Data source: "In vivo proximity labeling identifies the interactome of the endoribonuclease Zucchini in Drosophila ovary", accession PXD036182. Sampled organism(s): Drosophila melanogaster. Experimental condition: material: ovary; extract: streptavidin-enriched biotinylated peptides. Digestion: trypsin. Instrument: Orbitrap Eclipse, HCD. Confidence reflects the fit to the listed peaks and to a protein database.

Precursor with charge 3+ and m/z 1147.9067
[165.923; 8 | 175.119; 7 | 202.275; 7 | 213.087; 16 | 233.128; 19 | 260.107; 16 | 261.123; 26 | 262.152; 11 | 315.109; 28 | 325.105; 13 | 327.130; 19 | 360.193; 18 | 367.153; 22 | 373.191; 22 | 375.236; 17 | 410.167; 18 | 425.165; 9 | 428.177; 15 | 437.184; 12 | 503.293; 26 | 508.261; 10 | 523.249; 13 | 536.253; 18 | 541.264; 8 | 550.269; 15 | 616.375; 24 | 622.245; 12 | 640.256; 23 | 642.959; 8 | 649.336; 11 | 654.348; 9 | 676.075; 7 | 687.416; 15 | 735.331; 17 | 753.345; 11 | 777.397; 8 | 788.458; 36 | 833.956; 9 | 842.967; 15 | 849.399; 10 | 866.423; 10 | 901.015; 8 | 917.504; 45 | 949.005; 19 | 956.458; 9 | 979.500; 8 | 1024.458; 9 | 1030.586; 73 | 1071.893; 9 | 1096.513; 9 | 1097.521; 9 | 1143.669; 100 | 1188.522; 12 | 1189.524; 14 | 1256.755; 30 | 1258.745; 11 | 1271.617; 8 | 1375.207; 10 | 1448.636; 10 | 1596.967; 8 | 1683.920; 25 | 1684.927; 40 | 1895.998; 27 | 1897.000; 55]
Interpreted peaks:
175.119,y1+
262.152,y2+
375.236,y3+
503.293,y4+
616.375,y5+
687.416,y6+
788.458,y7+
917.504,y8+
1030.586,y9+
1143.669,y10+
1256.755,y11+
1683.920,y15+
1895.998,y17+
260.107,b2+
373.191,b3+
536.253,b4+
649.336,b5+
777.397,b6+
1024.458,b8+
833.956,y15-NH3++
508.261,a4+
213.087,internal PD
233.128,internal YP-CO
261.123,internal YP
327.130,internal PDN
360.193,internal PYV
425.165,internal PDPD
428.177,internal PDNT
437.184,internal C[Carbamidomethyl]LY
541.264,internal PDNTI
550.269,internal C[Carbamidomethyl]LYL
640.256,internal PDPDNT
654.348,internal PDNTII
1684.927,y15+ 13C
1897.000,y17+ 13C
Best hit: VC[Carbamidomethyl]LYLQSC[Carbamidomethyl]YPYVPDPDNTIILETALQLSR (99%)
Modifications: carbamidomethylation on C2 and carbamidomethylation on C8; Formula: C154H241N37O48S2; Explained intensity: 71%; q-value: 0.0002; From protein: 26S proteasome non-ATPase regulatory subunit 2 (Rpn1, Q9VW54); Location: 225-253; Taxon: Drosophila melanogaster; Precursor neutral mass: 3440.698 Da